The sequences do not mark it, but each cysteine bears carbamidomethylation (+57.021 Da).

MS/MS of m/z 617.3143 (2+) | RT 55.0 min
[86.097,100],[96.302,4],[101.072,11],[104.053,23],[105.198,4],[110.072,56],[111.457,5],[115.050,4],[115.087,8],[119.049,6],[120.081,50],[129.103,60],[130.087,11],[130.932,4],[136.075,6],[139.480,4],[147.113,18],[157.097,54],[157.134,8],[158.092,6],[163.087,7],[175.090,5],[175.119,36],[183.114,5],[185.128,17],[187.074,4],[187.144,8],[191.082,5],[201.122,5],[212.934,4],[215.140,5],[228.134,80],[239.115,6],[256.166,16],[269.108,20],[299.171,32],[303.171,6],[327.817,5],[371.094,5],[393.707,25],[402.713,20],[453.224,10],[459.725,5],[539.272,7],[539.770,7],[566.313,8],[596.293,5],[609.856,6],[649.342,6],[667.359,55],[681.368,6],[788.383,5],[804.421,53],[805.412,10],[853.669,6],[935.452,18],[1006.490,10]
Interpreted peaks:
mz,ion
86.097,immonium L/I
104.053,immonium M
110.072,immonium H
120.081,immonium F
129.103,a1
157.097,b1
158.092,y1-NH3
175.119,y1
187.144,TL-CO internal
215.140,TL internal
228.134,b2
239.115,HT internal
269.108,MH internal
299.171,b3
393.707,y6-H2O++
402.713,y6++
453.224,y3
459.725,y7-NH3++
539.272,y9++
539.770,y9++ 13C
566.313,y4
649.342,y5-H2O
667.359,y5
804.421,y6
935.452,y7
1006.490,y8
Suggested sequence: [+43.0058]-LAAMHTLFMR
Match confidence: 0.99
Mods: carbamylation on the N-terminus
Calculated mass: 1232.6158 Da
Explained intensity: 78%
Protein match: Eosinophil peroxidase (EPX, P11678)
Residues: 384-393
Protein's organism: Homo sapiens
Precursor neutral mass: 1232.614 Da
Residues the ladder does not order: F8-M9

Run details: The analysed material came from Homo sapiens. Sample details: material: lung tissue; clinical group: lung squamous cell carcinoma tumor; method: label-free LC-MS/MS, Q Exactive, basic reversed-phase fractionation; fraction: bRPLC fraction 12. The proteins underwent trypsin digestion. How were the ions fragmented? By HCD.